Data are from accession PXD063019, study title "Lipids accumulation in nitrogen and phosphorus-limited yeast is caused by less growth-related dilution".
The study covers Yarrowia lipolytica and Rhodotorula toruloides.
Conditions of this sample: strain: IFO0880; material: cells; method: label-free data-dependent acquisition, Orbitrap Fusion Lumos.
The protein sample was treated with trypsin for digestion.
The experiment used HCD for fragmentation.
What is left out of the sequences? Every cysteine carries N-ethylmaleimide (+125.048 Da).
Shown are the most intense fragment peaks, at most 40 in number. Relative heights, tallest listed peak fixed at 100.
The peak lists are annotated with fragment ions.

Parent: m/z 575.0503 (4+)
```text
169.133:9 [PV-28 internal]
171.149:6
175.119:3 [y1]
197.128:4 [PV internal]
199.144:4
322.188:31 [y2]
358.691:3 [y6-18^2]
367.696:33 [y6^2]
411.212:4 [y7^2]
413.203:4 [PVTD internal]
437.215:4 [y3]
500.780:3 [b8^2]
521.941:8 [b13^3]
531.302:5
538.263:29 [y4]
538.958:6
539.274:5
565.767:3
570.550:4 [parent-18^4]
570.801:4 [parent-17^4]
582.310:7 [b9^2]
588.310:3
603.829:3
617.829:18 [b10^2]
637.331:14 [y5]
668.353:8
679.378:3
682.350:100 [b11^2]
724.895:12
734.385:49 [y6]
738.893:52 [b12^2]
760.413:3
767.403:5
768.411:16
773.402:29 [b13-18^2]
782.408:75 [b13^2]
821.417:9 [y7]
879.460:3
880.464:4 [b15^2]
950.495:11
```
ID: RWYAGRPLYAELSPVTDFR
Certainty: secure, 99%
PTMs: none; Elemental formula: C107H157N29O28; Cleavages seen: 11 of 18; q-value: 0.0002; Taxon: Rhodotorula toruloides; Precursor neutral mass: 2296.172 Da; Stretches of unproven order: R1-L8